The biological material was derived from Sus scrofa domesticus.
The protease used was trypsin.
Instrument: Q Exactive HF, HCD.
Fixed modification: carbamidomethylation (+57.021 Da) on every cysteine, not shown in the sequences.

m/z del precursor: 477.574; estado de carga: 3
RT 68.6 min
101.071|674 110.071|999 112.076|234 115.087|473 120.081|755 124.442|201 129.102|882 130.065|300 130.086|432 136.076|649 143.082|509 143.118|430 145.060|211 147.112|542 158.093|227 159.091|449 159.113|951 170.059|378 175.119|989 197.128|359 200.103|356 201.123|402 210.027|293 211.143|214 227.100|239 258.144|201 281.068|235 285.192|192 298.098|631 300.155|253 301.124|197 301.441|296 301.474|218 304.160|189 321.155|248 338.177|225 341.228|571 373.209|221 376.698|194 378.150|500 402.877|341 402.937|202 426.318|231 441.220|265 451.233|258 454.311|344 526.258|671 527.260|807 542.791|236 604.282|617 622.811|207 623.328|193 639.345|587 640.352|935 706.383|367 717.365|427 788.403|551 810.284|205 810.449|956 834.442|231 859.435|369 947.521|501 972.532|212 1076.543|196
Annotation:
101.07: imm(Q)
110.07: imm(H)
136.08: imm(Y)
145.06: b2
158.09: y1-NH3
175.12: y1
300.16: internal-ADL
304.16: y2
441.22: y3
604.28: y4
717.37: y5
788.40: y6
859.44: y7
972.53: y8
Candidates, best first:
- SGQADLAAIYHER (prob. 99%)
PTMs: none
Calculated mass: 1429.6950 Da
Residues the ladder does not order: S1-G2, Q3-D5